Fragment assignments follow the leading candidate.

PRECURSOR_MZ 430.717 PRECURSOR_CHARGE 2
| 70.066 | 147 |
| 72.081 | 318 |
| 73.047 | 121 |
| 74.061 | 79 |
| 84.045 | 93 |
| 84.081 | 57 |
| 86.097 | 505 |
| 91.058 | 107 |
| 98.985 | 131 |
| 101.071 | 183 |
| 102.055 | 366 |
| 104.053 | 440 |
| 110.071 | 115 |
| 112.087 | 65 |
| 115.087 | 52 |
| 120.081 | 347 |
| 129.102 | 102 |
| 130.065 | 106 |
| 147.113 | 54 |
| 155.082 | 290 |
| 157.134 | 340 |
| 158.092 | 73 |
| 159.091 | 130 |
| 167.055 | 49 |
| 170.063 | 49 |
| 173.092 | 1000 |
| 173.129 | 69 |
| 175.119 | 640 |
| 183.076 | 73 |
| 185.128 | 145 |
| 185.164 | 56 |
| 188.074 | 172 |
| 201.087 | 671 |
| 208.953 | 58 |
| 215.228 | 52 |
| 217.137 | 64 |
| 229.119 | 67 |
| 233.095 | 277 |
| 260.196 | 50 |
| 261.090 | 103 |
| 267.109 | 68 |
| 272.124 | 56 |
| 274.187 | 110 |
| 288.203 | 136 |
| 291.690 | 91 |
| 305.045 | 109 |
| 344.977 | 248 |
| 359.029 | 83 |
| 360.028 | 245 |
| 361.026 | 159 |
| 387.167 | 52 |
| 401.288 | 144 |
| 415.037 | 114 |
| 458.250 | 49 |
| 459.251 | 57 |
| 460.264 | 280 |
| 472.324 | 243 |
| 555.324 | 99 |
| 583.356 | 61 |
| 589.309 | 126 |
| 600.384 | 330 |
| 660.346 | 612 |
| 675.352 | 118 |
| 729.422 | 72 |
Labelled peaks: a2 = 173.09, b2 = 201.09, y1 = 175.12, y5 = 660.35, Imm-E = 102.06, Imm-V = 72.08, y3 = 460.26, Imm-W = 159.09, y4 = 589.31, y2 = 274.19, Imm-E-H2O = 84.05, y1-NH3 = 158.09, b2-H2O = 183.08, Imm-R-NH3 = 112.09, b3 = 272.12, int AEW = 387.17
Shortlist: {"AEAEWVR": 0.98}
Modified residues: none
Monoisotopic mass: 859.4188 Da
Matched intensity: 41%
Cleavages seen: 5 of 6
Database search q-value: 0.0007

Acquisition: Species of origin: Frankia alni ACN14a. Recorded for this sample: strain: ACN14a. Peptides were generated by digestion with trypsin. Instrument: Q Exactive.